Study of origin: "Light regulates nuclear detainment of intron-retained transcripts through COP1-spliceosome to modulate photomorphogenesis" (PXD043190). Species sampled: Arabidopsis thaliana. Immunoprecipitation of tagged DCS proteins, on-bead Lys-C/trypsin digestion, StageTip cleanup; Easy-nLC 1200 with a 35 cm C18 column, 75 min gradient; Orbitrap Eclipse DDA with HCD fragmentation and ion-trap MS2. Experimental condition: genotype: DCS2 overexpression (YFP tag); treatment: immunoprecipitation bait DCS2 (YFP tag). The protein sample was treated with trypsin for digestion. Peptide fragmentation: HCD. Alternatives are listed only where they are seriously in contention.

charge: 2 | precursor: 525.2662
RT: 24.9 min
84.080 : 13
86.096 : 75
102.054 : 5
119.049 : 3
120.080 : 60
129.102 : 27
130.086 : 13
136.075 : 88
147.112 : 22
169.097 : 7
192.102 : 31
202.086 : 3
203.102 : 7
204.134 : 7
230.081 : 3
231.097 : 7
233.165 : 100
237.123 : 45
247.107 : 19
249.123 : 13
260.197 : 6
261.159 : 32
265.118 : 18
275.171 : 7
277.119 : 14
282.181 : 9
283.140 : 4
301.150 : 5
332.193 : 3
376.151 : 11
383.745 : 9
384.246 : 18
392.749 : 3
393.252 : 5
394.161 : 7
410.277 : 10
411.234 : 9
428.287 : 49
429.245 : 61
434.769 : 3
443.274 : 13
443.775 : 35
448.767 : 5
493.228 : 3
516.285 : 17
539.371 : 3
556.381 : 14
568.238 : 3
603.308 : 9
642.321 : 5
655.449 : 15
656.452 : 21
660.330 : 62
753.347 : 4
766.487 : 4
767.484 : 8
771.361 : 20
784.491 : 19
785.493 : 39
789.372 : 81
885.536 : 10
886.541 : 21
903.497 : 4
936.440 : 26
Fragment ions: 147.112 [y1 +K], 204.134 [y2 +G], 275.171 [y3 +A], 332.193 [y4 +G], 429.245 [y5 +P], 603.308 [y7 +SS], 660.330 [y8 +G], 789.372 [y9 +E], 936.440 [y10 +F], 261.159 [b2 +IF], 129.102 [y1-H2O], 130.086 [y1-NH3], 642.321 [y8-H2O], 771.361 [y9-H2O], 233.165 [a2], 249.123 [FE-CO internal], 277.119 [FE internal], 283.140 [PGAG internal], 84.080 [Imm-K-NH3], 86.096 [Imm-L/I], 102.054 [Imm-E], 120.080 [Imm-F]
Rank 1: IFEGSSPGAGK (high, 99%)
Elemental formula: C46H72N12O16 | Calculated mass: 1048.5189 Da | Precursor mass error: -1.0 ppm | Explained intensity: 52% | Bonds covered: 9 of 10 | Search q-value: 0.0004 | Cleavage: one end was not made by the enzyme